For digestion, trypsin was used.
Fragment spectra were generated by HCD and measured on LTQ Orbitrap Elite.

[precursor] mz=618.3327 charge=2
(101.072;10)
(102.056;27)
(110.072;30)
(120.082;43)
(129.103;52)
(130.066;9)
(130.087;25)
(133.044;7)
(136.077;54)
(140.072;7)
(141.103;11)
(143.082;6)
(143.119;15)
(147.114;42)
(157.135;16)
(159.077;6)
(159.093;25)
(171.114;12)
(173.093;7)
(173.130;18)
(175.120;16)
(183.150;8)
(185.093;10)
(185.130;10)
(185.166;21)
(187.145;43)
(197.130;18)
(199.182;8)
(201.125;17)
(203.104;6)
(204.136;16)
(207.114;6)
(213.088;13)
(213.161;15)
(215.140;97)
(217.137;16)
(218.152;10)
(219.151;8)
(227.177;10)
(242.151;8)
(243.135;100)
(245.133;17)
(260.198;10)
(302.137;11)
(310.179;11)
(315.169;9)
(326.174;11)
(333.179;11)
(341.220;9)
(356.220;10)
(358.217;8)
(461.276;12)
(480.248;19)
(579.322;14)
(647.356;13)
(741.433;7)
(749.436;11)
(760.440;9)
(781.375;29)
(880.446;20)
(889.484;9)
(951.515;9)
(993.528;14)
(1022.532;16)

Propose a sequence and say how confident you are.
{"LEIVSDVFEGK": "99%"}

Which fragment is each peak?
243.135 = b2, 215.140 = a2, 129.103 = y1-H2O, 120.082 = imm(F), 147.114 = y1, 781.375 = y7, 102.056 = imm(E), 130.087 = y1-NH3, 880.446 = y8, 480.248 = y4, 204.136 = y2, 993.528 = y9, 579.322 = y5, 333.179 = y3, 302.137 = int. VSD, 356.220 = b3, 315.169 = y3-H2O
Probable second peptide in the scan: ETIELWSNLK (2+), giving 260.198 = y2, 461.276 = y4, 647.356 = y5, 760.440 = y6, 889.484 = y7